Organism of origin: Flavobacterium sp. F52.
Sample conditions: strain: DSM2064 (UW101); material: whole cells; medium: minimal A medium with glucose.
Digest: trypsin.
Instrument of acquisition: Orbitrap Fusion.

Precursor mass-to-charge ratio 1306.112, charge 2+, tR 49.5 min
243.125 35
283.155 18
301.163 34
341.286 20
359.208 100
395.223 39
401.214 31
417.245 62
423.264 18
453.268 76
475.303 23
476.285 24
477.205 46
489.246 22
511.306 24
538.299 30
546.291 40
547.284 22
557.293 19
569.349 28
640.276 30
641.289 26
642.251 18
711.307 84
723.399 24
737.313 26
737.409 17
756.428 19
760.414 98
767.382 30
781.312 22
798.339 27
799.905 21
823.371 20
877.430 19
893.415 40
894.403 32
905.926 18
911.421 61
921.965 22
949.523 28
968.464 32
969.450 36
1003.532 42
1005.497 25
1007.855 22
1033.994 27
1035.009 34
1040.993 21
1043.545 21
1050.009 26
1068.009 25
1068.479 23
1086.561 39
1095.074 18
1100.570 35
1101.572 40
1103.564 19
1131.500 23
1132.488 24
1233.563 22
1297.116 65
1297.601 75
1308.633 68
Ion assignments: [(760.414, "y7"), (711.307, "b6"), (1297.116, "parent-NH3 2+"), (911.421, "b8"), (477.205, "b4"), (1003.532, "y9"), (893.415, "b8-H2O"), (1101.572, "y10 iso1"), (546.291, "y5"), (1100.570, "y10"), (894.403, "b8-NH3"), (968.464, "b9"), (401.214, "int(WTI)"), (640.276, "b5"), (798.339, "b7"), (1131.500, "b10"), (781.312, "b7-NH3")]
Match: NNTFYASLGYYTDPGWTIADNVK picked at isotope +1
Match confidence: highly likely
Molecular formula: C120H168N28O38
Intensity explained: 35%
Order taken from the database: N1-F4, Y11-D13, G15-W16, T17-I18, A19-K23